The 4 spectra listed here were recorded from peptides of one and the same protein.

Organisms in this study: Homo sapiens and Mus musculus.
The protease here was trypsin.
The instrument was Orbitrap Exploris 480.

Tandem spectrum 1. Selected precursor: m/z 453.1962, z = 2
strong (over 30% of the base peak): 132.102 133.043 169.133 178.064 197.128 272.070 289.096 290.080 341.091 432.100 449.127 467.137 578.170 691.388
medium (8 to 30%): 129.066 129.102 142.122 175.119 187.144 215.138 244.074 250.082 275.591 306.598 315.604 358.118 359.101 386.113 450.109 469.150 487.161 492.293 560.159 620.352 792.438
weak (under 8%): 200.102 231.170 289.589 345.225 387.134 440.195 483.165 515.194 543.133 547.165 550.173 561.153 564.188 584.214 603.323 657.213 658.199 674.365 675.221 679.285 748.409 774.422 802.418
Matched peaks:
* 132.10 = y1 +L
* 231.17 = y2 +V
* 290.08 = b2 +EC[Carbamidomethyl]
* 450.11 = b3 +C[Carbamidomethyl]
* 578.17 = b4 +Q
* 675.22 = b5 +P
* 272.07 = b2-18
* 432.10 = b3-18
* 560.16 = b4-18
* 657.21 = b5-18
* 658.20 = b5-17
* 550.17 = a4
* 449.13 = int(C[Carbamidomethyl]C[Carbamidomethyl]Q)
* 133.04 = immonium C(cam)
Proposed peptides:
- EC[Carbamidomethyl]C[Carbamidomethyl]QPVL (confidence 0.95)

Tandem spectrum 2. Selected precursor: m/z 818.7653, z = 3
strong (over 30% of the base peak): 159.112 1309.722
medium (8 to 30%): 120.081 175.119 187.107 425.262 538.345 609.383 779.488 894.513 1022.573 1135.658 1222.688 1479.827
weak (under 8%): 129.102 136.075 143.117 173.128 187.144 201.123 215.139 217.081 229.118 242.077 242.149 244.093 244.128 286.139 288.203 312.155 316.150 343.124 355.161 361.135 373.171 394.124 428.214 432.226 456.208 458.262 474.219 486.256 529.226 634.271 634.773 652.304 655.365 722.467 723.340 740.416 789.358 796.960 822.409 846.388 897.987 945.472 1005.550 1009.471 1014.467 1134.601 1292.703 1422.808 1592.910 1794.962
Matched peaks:
* 175.12 = y1 +R
* 288.20 = y2 +I
* 425.26 = y3 +H
* 538.35 = y4 +L
* 609.38 = y5 +A
* 722.47 = y6 +L
* 779.49 = y7 +G
* 894.51 = y8 +D
* 1022.57 = y9 +Q
* 1135.66 = y10 +L
* 1222.69 = y11 +S
* 1309.72 = y12 +S
* 655.37 = y12^2
* 1422.81 = y13 +I
* 1479.83 = y14 +G
* 740.42 = y14^2
* 1592.91 = y15 +L
* 796.96 = y15^2
* 1794.96 = y17 +SD
* 897.99 = y17^2
* 1134.60 = y22^2
* 187.11 = b2 +SV
* 244.13 = b3 +G
* 1005.55 = y9-17
* 1292.70 = y12-17
* 529.23 = b6-18
* 1014.47 = b11-18
* 159.11 = a2
* 173.13 = int(LS-28)
* 187.14 = int(TL-28)
* 201.12 = int(LS)
* 215.14 = int(TL)
* 217.08 = int(DT)
* 229.12 = int(DL)
* 242.15 = int(LQ)
* 244.09 = int(QD)
* 286.14 = int(DLG)
* 316.15 = int(LSD)
* 361.14 = int(GSDT)
* 373.17 = int(SDLG)
Proposed peptides:
- SVGSDTLSDLGISSLQDGLALHIR (confidence 0.99)

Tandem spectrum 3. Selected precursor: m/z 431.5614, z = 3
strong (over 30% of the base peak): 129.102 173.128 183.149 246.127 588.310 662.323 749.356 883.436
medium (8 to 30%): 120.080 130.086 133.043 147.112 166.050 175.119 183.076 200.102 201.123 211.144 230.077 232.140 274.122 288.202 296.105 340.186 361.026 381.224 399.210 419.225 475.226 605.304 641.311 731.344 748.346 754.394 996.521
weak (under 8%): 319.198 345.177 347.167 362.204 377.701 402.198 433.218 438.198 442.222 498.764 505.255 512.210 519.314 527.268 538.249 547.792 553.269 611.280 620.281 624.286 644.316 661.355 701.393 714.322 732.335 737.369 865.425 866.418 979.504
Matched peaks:
* 175.12 = y1 +R
* 399.21 = y3 +HS
* 527.27 = y4 +Q
* 641.31 = y5 +N
* 754.39 = y6 +L
* 377.70 = y6^2
* 883.44 = y7 +E
* 442.22 = y7^2
* 996.52 = y8 +L
* 498.76 = y8^2
* 200.10 = b2 +AQ
* 624.29 = y5-17
* 737.37 = y6-17
* 865.43 = y7-18
* 866.42 = y7-17
* 433.22 = y7-18^2
* 979.50 = y8-17
* 183.08 = b2-17
* 340.19 = int(PLE)
Proposed peptides:
- AQPLELNQHSR (confidence 0.99)

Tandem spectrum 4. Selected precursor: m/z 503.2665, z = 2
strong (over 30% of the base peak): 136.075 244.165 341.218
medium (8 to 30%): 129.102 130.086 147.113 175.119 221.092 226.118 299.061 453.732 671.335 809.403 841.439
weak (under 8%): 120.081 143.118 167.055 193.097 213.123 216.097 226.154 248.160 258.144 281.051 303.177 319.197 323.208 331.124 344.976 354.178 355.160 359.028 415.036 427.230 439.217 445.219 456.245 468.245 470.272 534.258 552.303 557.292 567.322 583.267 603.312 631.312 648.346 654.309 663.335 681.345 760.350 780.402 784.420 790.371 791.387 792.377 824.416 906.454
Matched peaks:
* 147.11 = y1 +K
* 439.22 = y3 +YE
* 552.30 = y4 +L
* 681.35 = y5 +E
* 809.40 = y6 +Q
* 906.45 = y7 +P
* 453.73 = y7^2
* 129.10 = y1-18
* 130.09 = y1-17
* 258.14 = y2-18
* 663.34 = y5-18
* 791.39 = y6-18
* 792.38 = y6-17
* 445.22 = y7-17^2
* 355.16 = int(PQE)
* 468.25 = int(PQEL)
* 534.26 = int(QELY)
* 631.31 = int(PQELY)
* 760.35 = int(PQELYE)
* 136.08 = immonium Y
Proposed peptides:
- VPQELYEK (confidence 0.99)

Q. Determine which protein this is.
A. Acetyl-CoA carboxylase 1 (ACACA, Q13085, Homo sapiens).